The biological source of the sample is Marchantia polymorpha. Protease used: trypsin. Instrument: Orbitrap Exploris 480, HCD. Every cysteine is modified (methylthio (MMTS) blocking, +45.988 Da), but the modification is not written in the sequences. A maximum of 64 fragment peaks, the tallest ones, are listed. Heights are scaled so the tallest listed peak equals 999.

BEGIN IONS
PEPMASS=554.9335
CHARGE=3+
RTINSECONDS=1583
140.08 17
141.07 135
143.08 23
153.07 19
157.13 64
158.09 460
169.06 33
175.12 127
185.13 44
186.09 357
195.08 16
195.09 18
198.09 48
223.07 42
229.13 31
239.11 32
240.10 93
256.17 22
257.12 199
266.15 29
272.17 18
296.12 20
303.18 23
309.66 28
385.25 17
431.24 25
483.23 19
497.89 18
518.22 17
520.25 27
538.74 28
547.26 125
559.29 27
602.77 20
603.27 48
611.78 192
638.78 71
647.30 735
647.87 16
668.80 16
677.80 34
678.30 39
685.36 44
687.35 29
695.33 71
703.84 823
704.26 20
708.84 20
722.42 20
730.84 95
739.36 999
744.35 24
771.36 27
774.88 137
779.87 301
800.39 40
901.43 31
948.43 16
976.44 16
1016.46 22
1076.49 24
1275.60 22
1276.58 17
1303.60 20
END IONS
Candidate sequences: no reliable match